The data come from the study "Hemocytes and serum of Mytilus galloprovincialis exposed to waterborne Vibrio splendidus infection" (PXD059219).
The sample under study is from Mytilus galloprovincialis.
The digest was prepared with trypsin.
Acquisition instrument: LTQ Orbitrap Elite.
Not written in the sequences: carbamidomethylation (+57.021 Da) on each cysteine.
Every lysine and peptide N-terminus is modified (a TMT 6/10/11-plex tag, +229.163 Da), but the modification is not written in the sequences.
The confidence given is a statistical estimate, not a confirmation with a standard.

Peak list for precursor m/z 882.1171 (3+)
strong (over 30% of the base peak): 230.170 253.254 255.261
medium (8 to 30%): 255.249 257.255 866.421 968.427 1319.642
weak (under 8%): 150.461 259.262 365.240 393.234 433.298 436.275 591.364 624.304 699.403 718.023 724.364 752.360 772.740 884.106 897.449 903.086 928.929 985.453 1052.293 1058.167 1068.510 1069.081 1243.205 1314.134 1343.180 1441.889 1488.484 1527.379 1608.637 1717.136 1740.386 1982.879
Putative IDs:
#1 YACQTDKPENICDSAGK | almost certain, 99%
Molecular formula: C103[13C]12H185N26[15N]3O37S2
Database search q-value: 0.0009
From protein: Uncharacterized protein (MGAL_10B054671, A0A8B6E647)
Protein positions: 1156-1172
Protein's organism: Mytilus galloprovincialis
Observed mass: 2643.329 Da
Assigned peaks:
ion	m/z
y2	433.298
y4	591.364
y6	866.421
y10	1319.642
b1	393.234
b3	624.304
b4	752.360
b6	968.427
a1	365.240
a2	436.275
a4	724.364
cleaved tag	230.170